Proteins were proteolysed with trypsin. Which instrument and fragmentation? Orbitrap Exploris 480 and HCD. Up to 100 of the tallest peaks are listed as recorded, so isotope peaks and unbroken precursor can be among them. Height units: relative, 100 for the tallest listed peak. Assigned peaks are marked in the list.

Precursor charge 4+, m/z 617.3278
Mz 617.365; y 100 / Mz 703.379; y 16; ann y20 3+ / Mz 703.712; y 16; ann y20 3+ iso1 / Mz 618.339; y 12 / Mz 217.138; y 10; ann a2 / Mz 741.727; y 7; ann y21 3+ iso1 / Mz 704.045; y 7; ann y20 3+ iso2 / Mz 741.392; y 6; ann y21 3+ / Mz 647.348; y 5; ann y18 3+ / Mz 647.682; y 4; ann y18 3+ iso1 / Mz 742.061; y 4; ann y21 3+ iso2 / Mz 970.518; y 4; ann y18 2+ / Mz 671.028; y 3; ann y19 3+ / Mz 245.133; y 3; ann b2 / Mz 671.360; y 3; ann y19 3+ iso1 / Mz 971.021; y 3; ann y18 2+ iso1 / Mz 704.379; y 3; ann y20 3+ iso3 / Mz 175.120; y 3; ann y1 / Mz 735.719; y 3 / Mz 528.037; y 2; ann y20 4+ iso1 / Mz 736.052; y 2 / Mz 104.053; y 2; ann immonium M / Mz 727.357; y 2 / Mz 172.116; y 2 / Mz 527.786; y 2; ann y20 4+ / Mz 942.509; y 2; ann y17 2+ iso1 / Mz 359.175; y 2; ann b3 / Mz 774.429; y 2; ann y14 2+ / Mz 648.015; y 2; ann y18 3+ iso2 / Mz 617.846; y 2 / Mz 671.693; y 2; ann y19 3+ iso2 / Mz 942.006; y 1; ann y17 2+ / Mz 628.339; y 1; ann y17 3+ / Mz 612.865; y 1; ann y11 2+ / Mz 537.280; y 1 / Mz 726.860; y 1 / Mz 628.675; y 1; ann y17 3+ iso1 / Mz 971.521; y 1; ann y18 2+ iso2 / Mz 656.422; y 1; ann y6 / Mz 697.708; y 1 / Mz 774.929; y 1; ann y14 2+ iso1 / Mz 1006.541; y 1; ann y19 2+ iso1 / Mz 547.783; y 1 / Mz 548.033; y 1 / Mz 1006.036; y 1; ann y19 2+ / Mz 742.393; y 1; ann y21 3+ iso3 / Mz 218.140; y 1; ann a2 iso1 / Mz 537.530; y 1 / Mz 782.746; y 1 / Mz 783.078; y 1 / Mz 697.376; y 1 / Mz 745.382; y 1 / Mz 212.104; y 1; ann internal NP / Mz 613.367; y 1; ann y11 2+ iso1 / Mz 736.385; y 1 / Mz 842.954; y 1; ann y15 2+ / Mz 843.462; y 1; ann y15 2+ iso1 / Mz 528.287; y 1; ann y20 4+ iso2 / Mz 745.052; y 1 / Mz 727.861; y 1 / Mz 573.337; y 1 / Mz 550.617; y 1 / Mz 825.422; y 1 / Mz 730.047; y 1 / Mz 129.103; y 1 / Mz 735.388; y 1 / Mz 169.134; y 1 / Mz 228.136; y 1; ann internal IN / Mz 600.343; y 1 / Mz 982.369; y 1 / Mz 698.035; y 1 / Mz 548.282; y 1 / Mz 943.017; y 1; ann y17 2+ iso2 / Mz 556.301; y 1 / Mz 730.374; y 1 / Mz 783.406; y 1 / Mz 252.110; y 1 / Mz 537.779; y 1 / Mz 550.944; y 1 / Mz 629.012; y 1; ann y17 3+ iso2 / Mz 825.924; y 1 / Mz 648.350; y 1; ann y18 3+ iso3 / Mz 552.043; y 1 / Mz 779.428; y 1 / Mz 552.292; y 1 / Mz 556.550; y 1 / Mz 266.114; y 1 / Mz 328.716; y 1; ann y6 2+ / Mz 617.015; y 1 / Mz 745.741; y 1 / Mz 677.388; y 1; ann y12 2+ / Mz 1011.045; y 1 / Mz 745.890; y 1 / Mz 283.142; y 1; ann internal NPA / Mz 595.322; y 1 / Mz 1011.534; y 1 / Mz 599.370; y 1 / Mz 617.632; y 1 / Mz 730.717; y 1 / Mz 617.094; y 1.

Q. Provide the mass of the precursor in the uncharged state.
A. 2465.282 Da, which is the difference m/z − 1.00728 multiplied by 4.

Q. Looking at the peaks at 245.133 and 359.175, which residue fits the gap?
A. Observed 114.042, residue mass 114.043, matched to asparagine (N).

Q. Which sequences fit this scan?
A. MINPAGPTHGHEIRPSDGKAPKR
Estimated probability: 99%